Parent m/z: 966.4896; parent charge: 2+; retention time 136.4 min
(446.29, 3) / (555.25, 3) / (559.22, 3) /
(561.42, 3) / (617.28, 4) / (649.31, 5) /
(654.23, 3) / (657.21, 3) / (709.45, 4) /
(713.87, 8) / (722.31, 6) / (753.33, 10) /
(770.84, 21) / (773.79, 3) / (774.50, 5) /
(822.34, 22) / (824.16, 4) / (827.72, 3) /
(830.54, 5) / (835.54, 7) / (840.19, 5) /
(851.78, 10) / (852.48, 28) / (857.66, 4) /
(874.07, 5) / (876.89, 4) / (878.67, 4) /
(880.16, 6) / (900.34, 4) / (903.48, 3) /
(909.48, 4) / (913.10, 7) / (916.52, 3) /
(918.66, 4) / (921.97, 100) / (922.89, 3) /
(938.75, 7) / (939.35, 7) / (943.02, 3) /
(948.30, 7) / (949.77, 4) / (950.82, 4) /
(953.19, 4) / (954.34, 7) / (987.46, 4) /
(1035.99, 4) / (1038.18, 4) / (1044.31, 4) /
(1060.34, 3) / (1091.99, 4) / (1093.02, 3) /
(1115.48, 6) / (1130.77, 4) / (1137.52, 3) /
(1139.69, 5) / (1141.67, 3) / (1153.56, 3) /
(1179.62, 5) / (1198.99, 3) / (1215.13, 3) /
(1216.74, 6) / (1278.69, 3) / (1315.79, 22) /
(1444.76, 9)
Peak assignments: y6 617.28, y11 1179.62, y12 +V 1278.69, b4 654.23, b5 +V 753.33, b7 +SF 987.46, b8 +Q 1115.48, b9 +T 1216.74, b10 +V 1315.79, b11 +E 1444.76, b6-H2O 822.34
Top hit: [+229.1629]-GFGYVSFQTVEQAQAA [99%]
Elemental formula: C85[13C]4H131N20[15N]O27
Monoisotopic mass: 1930.9628 Da
Error: +1.0 ppm
Bonds covered: 7 of 15
Peptide ends: one end was not made by the enzyme

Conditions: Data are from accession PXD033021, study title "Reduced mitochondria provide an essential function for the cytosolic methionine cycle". The sample analysed here came from Paratrimastix pyriformis. Sample conditions: material: cells; tmt channels: differential centrifugation subcellular fractions (LOPIT). Protease for the digest: trypsin. Fragmentation: CID; instrument: Orbitrap Fusion. Fragment m/z values are accurate only to about 0.5.